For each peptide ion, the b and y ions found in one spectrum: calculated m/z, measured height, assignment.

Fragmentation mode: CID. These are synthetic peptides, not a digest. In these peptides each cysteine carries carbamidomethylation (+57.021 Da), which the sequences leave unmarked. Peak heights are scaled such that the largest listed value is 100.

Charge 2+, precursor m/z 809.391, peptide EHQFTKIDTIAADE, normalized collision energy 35
263.087 | 13 <y2>
267.109 | 10 <b2>
334.124 | 6 <y3>
395.167 | 9 <b3>
405.162 | 33 <y4>
500.248 | 2 <b8++>
518.246 | 8 <y5>
542.236 | 7 <b4>
550.772 | 3 <b9++>
607.314 | 18 <b10++>
612.311 | 7 <y11++>
619.293 | 19 <y6>
642.833 | 21 <b11++>
643.283 | 17 <b5>
676.341 | 4 <y12++>
678.351 | 60 <b12++>
734.320 | 11 <y7>
735.865 | 100 <b13++>
744.870 | 21 <y13++>
771.378 | 7 <b6>
847.404 | 6 <y8>
884.462 | 13 <b7>
975.499 | 11 <y9>
999.489 | 16 <b8>
1076.547 | 17 <y10>
1100.537 | 9 <b9>
1213.621 | 47 <b10>
1223.615 | 23 <y11>
1284.658 | 12 <b11>
1351.674 | 15 <y12>
1355.695 | 4 <b12>

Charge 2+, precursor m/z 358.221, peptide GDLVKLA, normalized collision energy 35
203.139 | 20 <y2>
272.197 | 60 <y5++>
286.140 | 60 <b3>
313.697 | 60 <b6++>
329.710 | 60 <y6++>
331.234 | 60 <y3>
430.302 | 100 <y4>
543.386 | 60 <y5>
626.387 | 20 <b6>

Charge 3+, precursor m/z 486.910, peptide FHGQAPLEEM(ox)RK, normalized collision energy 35
225.628 | 2 <y3++>
285.135 | 31 <b2>
290.150 | 2 <y4++>
319.656 | 2 <b6++>
342.156 | 2 <b3>
440.719 | 2 <b8++>
450.249 | 1 <y3>
459.739 | 7 <y7++>
470.215 | 1 <b4>
495.258 | 3 <y8++>
541.252 | 3 <b5>
559.287 | 3 <y9++>
579.292 | 4 <y4>
587.798 | 100 <y10++>
656.809 | 3 <b11++>
708.334 | 3 <y5>
918.471 | 1 <y7>

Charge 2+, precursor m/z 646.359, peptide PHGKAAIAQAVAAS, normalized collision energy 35
235.119 | 3 <b2>
347.193 | 1 <y4>
418.230 | 2 <y5>
437.748 | 2 <b9++>
473.267 | 8 <b10++>
491.272 | 2 <b5>
500.793 | 1 <y11++>
522.801 | 32 <b11++>
529.304 | 1 <y12++>
546.288 | 2 <y6>
558.320 | 54 <b12++>
562.310 | 6 <b6>
593.838 | 100 <b13++>
597.833 | 5 <y13++>
617.325 | 6 <y7>
675.394 | 12 <b7>
746.431 | 9 <b8>
874.489 | 6 <b9>
945.526 | 6 <b10>
1044.595 | 5 <b11>
1057.600 | 8 <y12>

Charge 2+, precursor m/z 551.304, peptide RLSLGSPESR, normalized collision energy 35
175.119 | 9 <y1>
262.151 | 61 <y2>
270.192 | 2 <b2>
357.224 | 7 <b3>
416.712 | 2 <y8++>
470.309 | 11 <b4>
488.246 | 9 <y4>
527.330 | 16 <b5>
575.278 | 5 <y5>
614.362 | 45 <b6>
632.300 | 18 <y6>
745.384 | 9 <y7>
832.416 | 23 <y8>
840.457 | 100 <b8>
927.489 | 20 <b9>
945.500 | 32 <y9>

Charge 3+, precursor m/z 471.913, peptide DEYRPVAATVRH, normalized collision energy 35
156.077 | 8 <y1>
156.593 | 2 <y2++>
206.127 | 2 <y3++>
245.077 | 25 <b2>
256.651 | 17 <y4++>
282.624 | 6 <b4++>
292.169 | 23 <y5++>
312.178 | 9 <y2>
327.688 | 11 <y6++>
331.151 | 9 <b5++>
380.685 | 13 <b6++>
408.140 | 4 <b3>
411.246 | 29 <y3>
416.203 | 25 <b7++>
425.748 | 4 <y8++>
451.722 | 28 <b8++>
502.246 | 11 <b9++>
503.799 | 10 <y9++>
512.294 | 48 <y4>
564.241 | 8 <b4>
583.331 | 30 <y5>
585.331 | 100 <y10++>
629.831 | 71 <b11++>
649.852 | 6 <y11++>
654.368 | 19 <y6>
760.362 | 17 <b6>
831.400 | 20 <b7>
850.489 | 1 <y8>
902.437 | 10 <b8>

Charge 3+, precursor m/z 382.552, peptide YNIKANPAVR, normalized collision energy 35
173.116 | 8 <y3++>
175.119 | 7 <y1>
221.642 | 47 <y4++>
274.187 | 26 <y2>
278.114 | 38 <b2>
278.664 | 7 <y5++>
314.182 | 3 <y6++>
345.224 | 16 <y3>
352.690 | 6 <b6++>
391.198 | 4 <b3>
401.216 | 7 <b7++>
434.772 | 100 <y8++>
436.735 | 7 <b8++>
442.277 | 35 <y4>
486.269 | 2 <b9++>
491.793 | 64 <y9++>
519.293 | 2 <b4>
556.320 | 4 <y5>
590.330 | 4 <b5>
627.357 | 11 <y6>
704.373 | 7 <b6>

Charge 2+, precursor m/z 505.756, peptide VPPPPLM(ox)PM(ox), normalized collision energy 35
166.053 | 28 <y1>
197.128 | 6 <b2>
263.106 | 77 <y2>
294.181 | 4 <b3>
391.234 | 6 <b4>
410.141 | 8 <y3>
488.287 | 17 <b5>
601.371 | 8 <b6>
620.278 | 3 <y5>
717.331 | 3 <y6>
748.406 | 100 <b7>
814.384 | 17 <y7>
845.459 | 7 <b8>

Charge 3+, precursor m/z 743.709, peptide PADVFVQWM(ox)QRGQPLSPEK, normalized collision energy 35
284.124 | 15 <b3>
373.208 | 6 <y3>
383.193 | 10 <b4>
460.240 | 5 <y4>
506.283 | 2 <y9++>
530.261 | 8 <b5>
570.312 | 4 <y10++>
629.329 | 6 <b6>
643.830 | 9 <y11++>
670.377 | 13 <y6>
687.835 | 4 <b11++>
716.346 | 7 <b12++>
736.869 | 5 <y12++>
757.388 | 3 <b7>
780.375 | 10 <b13++>
800.899 | 33 <y13++>
828.901 | 1 <b14++>
850.433 | 50 <y14++>
855.457 | 3 <y8>
885.443 | 4 <b15++>
923.967 | 100 <y15++>
928.959 | 6 <b16++>
943.467 | 2 <b8>
973.501 | 22 <y16++>
1031.015 | 73 <y17++>
1042.007 | 2 <b18++>
1066.533 | 26 <y18++>